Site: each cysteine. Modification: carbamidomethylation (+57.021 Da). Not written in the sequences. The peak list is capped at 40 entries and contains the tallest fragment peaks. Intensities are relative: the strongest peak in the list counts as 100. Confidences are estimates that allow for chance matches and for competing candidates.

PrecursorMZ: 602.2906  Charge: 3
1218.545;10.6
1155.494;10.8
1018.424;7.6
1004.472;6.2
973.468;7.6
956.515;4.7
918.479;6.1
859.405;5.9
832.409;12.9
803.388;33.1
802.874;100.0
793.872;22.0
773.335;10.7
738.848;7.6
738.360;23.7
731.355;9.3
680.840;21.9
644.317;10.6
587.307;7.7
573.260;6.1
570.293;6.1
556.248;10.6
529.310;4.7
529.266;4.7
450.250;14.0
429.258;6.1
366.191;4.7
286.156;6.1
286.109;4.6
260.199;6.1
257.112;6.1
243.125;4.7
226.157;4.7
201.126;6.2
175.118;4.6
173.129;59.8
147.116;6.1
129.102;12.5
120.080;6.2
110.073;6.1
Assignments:
y1 +R: 175.12
y3 +FQ: 450.25
y4 +H: 587.31
y5 +G: 644.32
y6 +S: 731.36
y7 +T: 832.41
y9 +GD: 1004.47
y12(2+) +SIR: 680.84
y13(2+) +D: 738.36
y14(2+) +E: 802.87
y15(2+) +L: 859.41
b2 +SL: 201.13
b9: 973.47
b12 +TSG: 1218.55
y2-NH3: 286.16
y14-H2O(2+): 793.87
a2: 173.13
Imm-H: 110.07
Imm-F: 120.08
Peptide call: SLEDSIRGDTSGHFQR 0.99
PTMs: none
Monoisotopic mass: 1803.8500 Da
Share of listed intensity explained: 67%
Backbone bonds with an ion: 11 of 15
Precursor neutral mass: 1803.850 Da

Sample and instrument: The origin of the sample is Cyprinus carpio. Sample details: material: skin mucus; treatment: Ichthyophthirius multifiliis exposure by cohabitation; time: 9 days post-exposure; group: exposed 9 days. The proteins were cleaved with trypsin. The mass spectrometer used for acquisition was TripleTOF 5600.